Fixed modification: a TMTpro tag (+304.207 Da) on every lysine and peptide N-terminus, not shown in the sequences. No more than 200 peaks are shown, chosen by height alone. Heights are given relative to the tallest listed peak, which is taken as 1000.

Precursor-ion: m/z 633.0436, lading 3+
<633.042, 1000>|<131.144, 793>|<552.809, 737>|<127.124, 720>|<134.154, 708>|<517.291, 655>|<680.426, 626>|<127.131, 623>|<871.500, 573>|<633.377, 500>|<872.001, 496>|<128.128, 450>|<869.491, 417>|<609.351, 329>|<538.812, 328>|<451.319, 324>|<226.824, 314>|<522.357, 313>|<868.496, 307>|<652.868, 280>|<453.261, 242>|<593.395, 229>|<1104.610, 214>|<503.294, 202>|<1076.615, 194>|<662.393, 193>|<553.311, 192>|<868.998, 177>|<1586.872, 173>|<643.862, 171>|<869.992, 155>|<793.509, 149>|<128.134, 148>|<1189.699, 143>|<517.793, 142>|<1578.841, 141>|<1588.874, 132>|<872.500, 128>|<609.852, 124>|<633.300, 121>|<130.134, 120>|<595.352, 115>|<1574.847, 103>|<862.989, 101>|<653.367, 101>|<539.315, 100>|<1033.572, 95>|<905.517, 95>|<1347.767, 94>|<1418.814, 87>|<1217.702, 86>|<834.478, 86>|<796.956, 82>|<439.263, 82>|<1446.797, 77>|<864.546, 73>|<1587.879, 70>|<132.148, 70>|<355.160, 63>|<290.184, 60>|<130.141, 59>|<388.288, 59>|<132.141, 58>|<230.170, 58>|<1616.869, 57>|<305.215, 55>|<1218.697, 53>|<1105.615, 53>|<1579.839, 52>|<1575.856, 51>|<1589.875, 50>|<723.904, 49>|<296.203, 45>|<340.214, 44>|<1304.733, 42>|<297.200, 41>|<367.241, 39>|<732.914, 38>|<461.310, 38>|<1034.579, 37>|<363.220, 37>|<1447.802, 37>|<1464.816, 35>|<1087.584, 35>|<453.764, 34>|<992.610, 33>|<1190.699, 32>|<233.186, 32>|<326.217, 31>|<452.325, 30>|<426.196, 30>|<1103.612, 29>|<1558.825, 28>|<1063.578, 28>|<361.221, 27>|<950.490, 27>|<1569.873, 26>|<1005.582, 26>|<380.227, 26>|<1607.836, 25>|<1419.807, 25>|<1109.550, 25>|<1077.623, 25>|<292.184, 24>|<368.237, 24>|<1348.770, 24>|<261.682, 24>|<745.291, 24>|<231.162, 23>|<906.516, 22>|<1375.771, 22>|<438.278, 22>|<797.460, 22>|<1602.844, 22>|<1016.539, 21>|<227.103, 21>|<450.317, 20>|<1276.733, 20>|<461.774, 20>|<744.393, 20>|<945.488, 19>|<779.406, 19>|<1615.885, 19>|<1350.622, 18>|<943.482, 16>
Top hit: RFAPEQAISAAK (very high, 99%)
Modified residues: only the fixed ones
Calculated mass: 1896.1078 Da
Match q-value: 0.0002
Observed mass: 1896.109 Da
Interpreted peaks:
y1+ +K 451.32
y2+ +A 522.36
y2++ 261.68
y3+ +A 593.40
y3++ 297.20
y4+ +S 680.43
y5+ +I 793.51
y6+ +A 864.55
y7+ +Q 992.61
b1+ +R 461.31
b1++ 231.16
b3++ +FA 340.21
b5+ +PE 905.52
b5++ 453.26
b6+ +Q 1033.57
b6++ 517.29
b7+ +A 1104.61
b7++ 552.81
b8+ +I 1217.70
b8++ 609.35
b9+ +S 1304.73
b9++ 652.87
b10+ +A 1375.77
b11+ +A 1446.80
b11++ 723.90
b3-NH3+ 662.39
b4-NH3++ 380.23
b6-NH3+ 1016.54
b7-NH3+ 1087.58
b9-H2O++ 643.86
a6+ 1005.58
a7+ 1076.62
a8+ 1189.70
a9+ 1276.73
a10+ 1347.77
a11+ 1418.81
prec+++ 633.04
internal-PE 227.10
internal-PEQ 355.16
internal-APEQ 426.20
intact tag 305.22
reporter ion 127.12
reporter ion 127.13
reporter ion 128.13
reporter ion 128.13
reporter ion 130.13
reporter ion 130.14
reporter ion 131.14
reporter ion 132.14
reporter ion 132.15
reporter ion 134.15
y1+ isotope 452.33
b5++ isotope 453.76
b6++ isotope 517.79
b7++ isotope 553.31
b8++ isotope 609.85
prec+++ isotope 633.38
b9++ isotope 653.37
b5+ isotope 906.52
b6+ isotope 1034.58
a7+ isotope 1077.62
b7+ isotope 1105.62
a8+ isotope 1190.70
b8+ isotope 1218.70
a10+ isotope 1348.77
a11+ isotope 1419.81
b11+ isotope 1447.80

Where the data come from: Cleaved with trypsin. The data come from Orbitrap Fusion Lumos.